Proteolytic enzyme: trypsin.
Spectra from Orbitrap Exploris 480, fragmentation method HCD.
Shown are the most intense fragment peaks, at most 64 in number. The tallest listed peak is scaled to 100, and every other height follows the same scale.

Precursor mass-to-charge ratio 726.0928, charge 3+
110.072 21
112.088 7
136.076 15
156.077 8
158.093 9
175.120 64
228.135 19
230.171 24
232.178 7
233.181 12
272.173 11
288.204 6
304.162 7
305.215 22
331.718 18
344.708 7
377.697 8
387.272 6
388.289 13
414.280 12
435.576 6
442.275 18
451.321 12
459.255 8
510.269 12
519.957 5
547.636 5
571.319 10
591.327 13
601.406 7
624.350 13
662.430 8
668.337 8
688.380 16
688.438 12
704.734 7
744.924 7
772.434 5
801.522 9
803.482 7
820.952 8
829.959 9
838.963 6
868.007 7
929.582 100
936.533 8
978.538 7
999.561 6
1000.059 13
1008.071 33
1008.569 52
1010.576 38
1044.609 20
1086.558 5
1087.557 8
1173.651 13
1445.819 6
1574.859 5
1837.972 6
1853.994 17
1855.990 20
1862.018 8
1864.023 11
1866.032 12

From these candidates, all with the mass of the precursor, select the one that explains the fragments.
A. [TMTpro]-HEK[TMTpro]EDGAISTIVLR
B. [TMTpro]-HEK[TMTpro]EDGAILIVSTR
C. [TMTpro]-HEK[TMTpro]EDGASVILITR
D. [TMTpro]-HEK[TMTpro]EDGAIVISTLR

Answer: A
Matches among the b and y ions: 17 for A, 13 for B, 11 for C and 14 for D.

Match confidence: very high, 99%
Fragment ions: 929.582 [y9], 175.120 [y1], 305.215 [tag ion], 110.072 [imm. H], 1044.609 [y10], 442.275 [b1], 688.380 [b7 2+], 1173.651 [y11], 624.350 [b5 2+], 414.280 [a1], 688.438 [y6], 571.319 [b2], 158.093 [y1-NH3], 829.959 [b10-H2O 2+], 801.522 [y7], 936.533 [b12-NH3 2+], 803.482 [y12 2+], 744.924 [b8 2+], 868.007 [y13 2+], 601.406 [y5], 112.088 [imm. R-NH3], 838.963 [b10 2+], 387.272 [y3], 288.204 [y2]